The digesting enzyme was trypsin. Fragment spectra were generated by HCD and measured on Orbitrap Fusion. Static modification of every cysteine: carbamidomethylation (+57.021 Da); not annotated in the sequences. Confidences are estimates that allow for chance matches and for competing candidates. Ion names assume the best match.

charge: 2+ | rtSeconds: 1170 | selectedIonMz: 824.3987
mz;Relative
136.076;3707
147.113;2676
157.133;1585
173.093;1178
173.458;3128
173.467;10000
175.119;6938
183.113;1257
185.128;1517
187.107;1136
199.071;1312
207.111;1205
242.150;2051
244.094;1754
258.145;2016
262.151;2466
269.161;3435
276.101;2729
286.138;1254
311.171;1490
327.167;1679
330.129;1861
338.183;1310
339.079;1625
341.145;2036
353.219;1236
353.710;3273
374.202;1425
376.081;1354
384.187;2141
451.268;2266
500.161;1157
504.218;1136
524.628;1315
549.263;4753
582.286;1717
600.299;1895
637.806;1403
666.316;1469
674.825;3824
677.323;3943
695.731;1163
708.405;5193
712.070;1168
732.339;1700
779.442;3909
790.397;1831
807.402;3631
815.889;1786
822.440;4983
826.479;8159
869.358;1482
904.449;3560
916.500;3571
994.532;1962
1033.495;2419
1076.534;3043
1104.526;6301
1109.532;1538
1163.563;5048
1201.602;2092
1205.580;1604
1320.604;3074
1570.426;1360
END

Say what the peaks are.
y1	175.119
y6	708.405
y10	1163.563
y7	779.442
y12(2+)	674.825
Y immonium	136.076
y8	916.500
y9	1076.534
y3	451.268
int. GSI	258.145
prec-NH3(2+)	815.889
int. ADG	244.094
y10(2+)	582.286
y13(2+)	732.339
a2	157.133
b2	185.128
b8	869.358
y12-NH3(2+)	666.316
y11-NH3(2+)	637.806
y2	338.183

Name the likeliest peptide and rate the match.
LADGQSCHAGSIIYR
Confidence: secure
Also possible: nothing close

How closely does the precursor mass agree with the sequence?
From the calculated m/z, 824.3990, an error of -0.4 ppm follows.

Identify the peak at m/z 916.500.
What appears at m/z 916.500 is y8, namely the last 8 residues (HAGSIIYR), charge 1+.

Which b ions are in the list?
b2 and b8.

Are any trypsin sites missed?
No.